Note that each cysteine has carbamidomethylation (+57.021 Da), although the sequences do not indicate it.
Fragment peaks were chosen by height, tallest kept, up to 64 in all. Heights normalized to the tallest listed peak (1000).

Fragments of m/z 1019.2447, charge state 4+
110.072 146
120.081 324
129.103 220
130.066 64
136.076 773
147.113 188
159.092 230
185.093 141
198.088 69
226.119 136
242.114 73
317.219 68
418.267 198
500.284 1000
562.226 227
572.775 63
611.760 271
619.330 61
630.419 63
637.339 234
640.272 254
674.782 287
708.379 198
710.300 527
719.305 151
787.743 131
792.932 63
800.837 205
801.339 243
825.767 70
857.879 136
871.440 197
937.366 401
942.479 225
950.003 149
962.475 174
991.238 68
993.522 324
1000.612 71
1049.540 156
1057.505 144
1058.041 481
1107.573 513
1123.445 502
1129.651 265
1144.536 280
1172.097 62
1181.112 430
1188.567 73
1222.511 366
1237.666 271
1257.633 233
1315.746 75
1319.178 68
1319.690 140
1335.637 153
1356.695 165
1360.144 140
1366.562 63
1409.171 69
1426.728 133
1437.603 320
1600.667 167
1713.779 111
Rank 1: (carb)-AAGQNGHEEWVGSAYLFVESSLDKVVLSDAYAHPQQK - 0.99
Modifications: carbamylation on the N-terminus; Elemental formula: C181H269N49O59; Calculated mass: 4072.9555 Da; Mass error: -1.4 ppm; Share of listed intensity explained: 86%; Bonds covered: 23 of 36; Source protein: Tumor necrosis factor receptor type 1-associated DEATH domain protein (TRADD, Q15628); Taxon: Homo sapiens; Measured neutral mass: 4072.950 Da
Fragment ions:
110.072 146 immonium H
120.081 324 immonium F
129.103 220 y1-H2O+
130.066 64 unknown
136.076 773 immonium Y
147.113 188 y1+
159.092 230 immonium W
185.093 141 unknown
198.088 69 unknown
226.119 136 internal-PQ
242.114 73 unknown
317.219 68 unknown
418.267 198 unknown
500.284 1000 y4+
562.226 227 b10++
572.775 63 y10++
611.760 271 b11++
619.330 61 unknown
630.419 63 unknown
637.339 234 y5+
640.272 254 b12++
674.782 287 b13-H2O++
708.379 198 y6+
710.300 527 b14-H2O++
719.305 151 b14++
787.743 131 y21+++
792.932 63 unknown
800.837 205 b15++
801.339 243 b15++ M+1
825.767 70 unknown
857.879 136 unknown
871.440 197 y7+
937.366 401 b9+
942.479 225 y8+
950.003 149 y17++
962.475 174 unknown
991.238 68 unknown
993.522 324 y18++
1000.612 71 unknown
1049.540 156 y19-NH3++
1057.505 144 y9+
1058.041 481 y19++
1107.573 513 y20++
1123.445 502 b10+
1129.651 265 unknown
1144.536 280 y10+
1172.097 62 y21-H2O++
1181.112 430 y21++
1188.567 73 b22++
1222.511 366 b11+
1237.666 271 y22++
1257.633 233 y11+
1315.746 75 unknown
1319.178 68 y23++
1319.690 140 y23++ M+1
1335.637 153 unknown
1356.695 165 y12+
1360.144 140 unknown
1366.562 63 b13+
1409.171 69 b26++
1426.728 133 y26++
1437.603 320 b14+
1600.667 167 b15+
1713.779 111 b16+

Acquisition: Sample organism: Homo sapiens. The sample: material: kidney tissue; method: LC-MS/MS, Q Exactive HF. Protein cleavage by trypsin. Fragmentation was done with HCD.